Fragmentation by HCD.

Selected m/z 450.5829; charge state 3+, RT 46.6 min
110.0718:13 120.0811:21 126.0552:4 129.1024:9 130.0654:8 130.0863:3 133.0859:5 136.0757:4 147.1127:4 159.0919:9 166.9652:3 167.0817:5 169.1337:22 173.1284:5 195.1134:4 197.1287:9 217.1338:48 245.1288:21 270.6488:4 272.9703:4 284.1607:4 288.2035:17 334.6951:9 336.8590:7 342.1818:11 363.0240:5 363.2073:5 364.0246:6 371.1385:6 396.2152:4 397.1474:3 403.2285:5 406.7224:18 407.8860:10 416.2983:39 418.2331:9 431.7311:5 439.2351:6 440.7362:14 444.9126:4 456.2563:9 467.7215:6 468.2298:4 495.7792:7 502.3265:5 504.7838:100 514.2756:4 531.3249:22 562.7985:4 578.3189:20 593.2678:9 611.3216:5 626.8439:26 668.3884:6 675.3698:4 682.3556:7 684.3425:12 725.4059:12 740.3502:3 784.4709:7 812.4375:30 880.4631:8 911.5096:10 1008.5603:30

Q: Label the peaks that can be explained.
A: 504.7838 is y9++ | 217.1338 is internal-PF-CO | 416.2983 is y3 | 812.4375 is y7 | 1008.5603 is y9 | 626.8439 is y11++ | 531.3249 is y4 | 169.1337 is internal-PV-CO | 245.1288 is internal-PF | 120.0811 is immonium F | 578.3189 is y10++ | 406.7224 is y7++ | 110.0718 is immonium H | 725.4059 is y6 | 342.1818 is b3 | 911.5096 is y8 | 593.2678 is internal-PVSGHD | 129.1024 is y1-H2O | 334.6951 is y5++ | 456.2563 is y8++ | 197.1287 is internal-PV | 418.2331 is y11+++ | 495.7792 is y9-H2O++ | 682.3556 is b7 | 336.8590 is y9+++ | 668.3884 is y5 | 439.2351 is b4 | 467.7215 is b9++ | 363.2073 is y6++ | 147.1127 is y1 | 195.1134 is b2 | 675.3698 is precursor++ | 284.1607 is internal-PVS | 397.1474 is internal-SGHD | 130.0863 is y1-NH3

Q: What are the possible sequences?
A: PPFPVSGHDIRK (0.99)